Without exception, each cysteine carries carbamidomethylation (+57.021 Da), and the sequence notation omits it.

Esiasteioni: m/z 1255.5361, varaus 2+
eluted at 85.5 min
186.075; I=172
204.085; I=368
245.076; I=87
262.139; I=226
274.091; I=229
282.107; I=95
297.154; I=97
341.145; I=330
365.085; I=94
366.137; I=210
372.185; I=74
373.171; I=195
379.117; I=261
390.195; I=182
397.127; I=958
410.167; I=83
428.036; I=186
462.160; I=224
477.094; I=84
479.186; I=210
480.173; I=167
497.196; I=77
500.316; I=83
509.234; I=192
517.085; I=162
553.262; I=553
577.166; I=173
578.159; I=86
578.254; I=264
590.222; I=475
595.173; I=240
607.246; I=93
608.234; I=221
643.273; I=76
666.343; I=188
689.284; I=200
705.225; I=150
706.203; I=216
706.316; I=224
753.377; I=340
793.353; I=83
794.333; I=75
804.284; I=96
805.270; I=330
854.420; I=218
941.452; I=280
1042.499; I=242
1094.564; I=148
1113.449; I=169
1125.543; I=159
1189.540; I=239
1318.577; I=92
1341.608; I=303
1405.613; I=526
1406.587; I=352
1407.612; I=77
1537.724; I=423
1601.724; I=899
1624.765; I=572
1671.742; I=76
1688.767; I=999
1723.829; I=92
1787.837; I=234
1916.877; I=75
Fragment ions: [(262.14, "y2"), (390.20, "y3"), (553.26, "y4"), (666.34, "y5"), (753.38, "y6"), (854.42, "y7"), (941.45, "y8"), (1042.50, "y9"), (1189.54, "y10"), (1318.58, "y11"), (1405.61, "y12"), (1601.72, "y14"), (1688.77, "y15"), (1787.84, "y16"), (595.17, "b5"), (372.19, "y3-H2O"), (373.17, "y3-NH3"), (1125.54, "y10-CH4SO"), (1341.61, "y12-CH4SO"), (1537.72, "y14-CH4SO"), (1624.77, "y15-CH4SO"), (1671.74, "y15-NH3"), (1723.83, "y16-CH4SO"), (365.09, "b3-H2O"), (497.20, "b5-H3PO4"), (577.17, "b5-H2O"), (705.23, "b6-H2O"), (706.20, "b6-NH3"), (804.28, "b7-H2O"), (805.27, "b7-NH3"), (341.15, "internal PDQ")]
Putative peptide: QSS[Phospho]PDQVSPVSEM[Oxidation]TSTSLYQDK
Certainty: 85%
Alternative assignments: QS[Phospho]SPDQVSPVSEM[Oxidation]TSTSLYQDK, probability 15%
The doubt is over which residue is modified.
Modified residues: phosphorylation on S3 and oxidation on M13
Error: +0.4 ppm
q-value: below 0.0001
Observed mass: 2509.058 Da

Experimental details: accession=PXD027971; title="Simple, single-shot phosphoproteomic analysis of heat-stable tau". Species in the dataset: Macaca mulatta and Rattus norvegicus. Recorded for this sample: material: dorsolateral prefrontal cortex; time: 15.5 years of age; age group: young; extract: heat-stable fraction, TiO2 phosphopeptide enrichment. Protein digestion was performed with trypsin. Instrument | Q Exactive.